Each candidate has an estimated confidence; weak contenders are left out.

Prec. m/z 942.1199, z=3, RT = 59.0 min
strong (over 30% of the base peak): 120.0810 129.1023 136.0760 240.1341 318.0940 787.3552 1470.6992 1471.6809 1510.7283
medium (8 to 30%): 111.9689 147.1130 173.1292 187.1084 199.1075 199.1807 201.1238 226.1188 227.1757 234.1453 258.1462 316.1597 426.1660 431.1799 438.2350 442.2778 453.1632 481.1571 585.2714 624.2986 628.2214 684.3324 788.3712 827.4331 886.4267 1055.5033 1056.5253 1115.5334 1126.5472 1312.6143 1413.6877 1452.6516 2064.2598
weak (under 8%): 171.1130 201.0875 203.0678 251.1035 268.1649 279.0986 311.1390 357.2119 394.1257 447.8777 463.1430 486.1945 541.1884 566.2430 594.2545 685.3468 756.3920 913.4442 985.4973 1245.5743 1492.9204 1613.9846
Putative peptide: ISDDYFVSVAEKPQMEVVYGEGFSK [probable]
Modified residues: none
Theoretical neutral mass: 2823.3313 Da
Mass error: +2.3 ppm
Share of listed intensity explained: 57%
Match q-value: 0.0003
Source protein: Uncharacterized protein (TPE_1064, S5ZTV4)
Order not shown by the fragments: I1-S2, Y5-K12, P13-Q14, M15-E16, G20-E21, G22-F23
Peaks accounted for: y1 +K at 147.1130 | y2 +S at 234.1453 | y4 +GF at 438.2350 | y6 +GE at 624.2986 | y7 +Y at 787.3552 | y8 +V at 886.4267 | y9 +V at 985.4973 | y11 +ME at 1245.5743 | y13 +PQ at 1470.6992 | y23++ at 1312.6143 | b2 +IS at 201.1238 | b4 +DD at 431.1799 | y1-H2O at 129.1023 | a2 at 173.1292 | SVA-H2O internal at 240.1341 | SVA internal at 258.1462 | SDD internal at 318.0940 | VSVA internal at 357.2119 | DDY internal at 394.1257 | DYF internal at 426.1660 | SDDY internal at 481.1571 | PQMEV internal at 585.2714 | imm(F) at 120.0810 | imm(Y) at 136.0760

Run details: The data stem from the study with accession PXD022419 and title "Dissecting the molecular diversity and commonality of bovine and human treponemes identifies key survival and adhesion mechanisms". Experimental condition: organism: Treponema pedis; material: cell pellet. Cleaved with trypsin. Instrument for these spectra: Q Exactive.